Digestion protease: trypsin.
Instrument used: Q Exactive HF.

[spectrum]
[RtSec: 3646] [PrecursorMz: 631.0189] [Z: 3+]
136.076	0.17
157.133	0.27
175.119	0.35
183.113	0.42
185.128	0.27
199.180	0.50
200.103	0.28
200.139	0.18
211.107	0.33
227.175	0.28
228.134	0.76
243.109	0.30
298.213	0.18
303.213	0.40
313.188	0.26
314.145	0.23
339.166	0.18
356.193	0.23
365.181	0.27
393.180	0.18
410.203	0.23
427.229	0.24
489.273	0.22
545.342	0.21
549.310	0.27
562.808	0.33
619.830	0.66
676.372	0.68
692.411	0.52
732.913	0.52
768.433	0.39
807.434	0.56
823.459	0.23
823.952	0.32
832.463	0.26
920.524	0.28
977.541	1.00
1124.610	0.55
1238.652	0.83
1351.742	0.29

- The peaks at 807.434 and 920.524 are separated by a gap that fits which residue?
  It works out to 113.090, which fits leucine or isoleucine (L/I) (residue mass 113.084).

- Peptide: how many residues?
  16 residues.

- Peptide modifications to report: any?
  None.

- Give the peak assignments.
  y1 175.12, y2 303.21, y4 545.34, y5 692.41, y6 807.43, y7 920.52, y8 977.54, y8^2 489.27, y9 1124.61, y9^2 562.81, y10 1238.65, y10^2 619.83, y11 1351.74, y11^2 676.37, y12^2 732.91, y13^2 768.43, y14^2 832.46, b2 228.13, b3 356.19, b4 427.23, y14-H2O^2 823.46, y14-NH3^2 823.95, b2-NH3 211.11, b3-NH3 339.17, b4-NH3 410.20, a2 200.14, internal AL-CO 157.13, internal AL 185.13, internal LI-CO 199.18, internal QA 200.10, internal LI 227.18, internal NQ 243.11, internal ALI 298.21, internal QAL 313.19, internal NQA 314.15

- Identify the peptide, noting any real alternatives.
  LNQALINFGLDFLEKR
Estimated confidence: almost certain

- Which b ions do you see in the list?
  b2, b3 and b4.